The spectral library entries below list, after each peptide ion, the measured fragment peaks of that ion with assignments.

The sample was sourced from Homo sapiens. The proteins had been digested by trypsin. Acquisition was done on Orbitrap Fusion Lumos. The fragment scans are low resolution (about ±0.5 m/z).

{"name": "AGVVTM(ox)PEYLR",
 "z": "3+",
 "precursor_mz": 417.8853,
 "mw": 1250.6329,
 "ions": [[129.1, 6, "b2"], [130.0, 6], [157.0, 8], [158.0, 36, "y1-17"], [159.0, 14], [175.1, 92, "y1"], [176.1, 11], [197.0, 15], [215.0, 30, "b5^2"], [215.9, 8], [225.0, 6], [226.1, 5], [228.0, 6, "b3"], [243.2, 6], [254.0, 5], [254.8, 11], [258.3, 5], [260.9, 5], [268.3, 7], [269.2, 6], [271.1, 15, "y2-17"], [283.0, 5], [284.0, 5], [288.1, 100, "y2 or b6^2"], [289.1, 21], [303.4, 5], [311.3, 6], [313.0, 4], [316.3, 6], [323.9, 6], [326.0, 7], [329.0, 6], [336.0, 6], [339.0, 9, "y5^2"], [340.2, 6], [344.8, 7], [345.9, 7], [346.8, 16], [348.0, 5], [354.9, 5], [357.2, 11], [363.3, 5], [364.9, 6], [371.1, 8], [374.2, 6], [382.1, 23], [382.9, 13], [390.0, 5], [399.2, 42], [400.1, 38], [401.0, 12], [402.3, 6], [404.2, 15], [412.3, 5], [435.9, 5], [468.9, 8], [490.0, 5], [525.8, 16], [550.2, 5], [555.3, 9], [561.0, 13], [591.0, 14, "y10^2"], [621.2, 6], [723.9, 5]]}
Confidence: 99%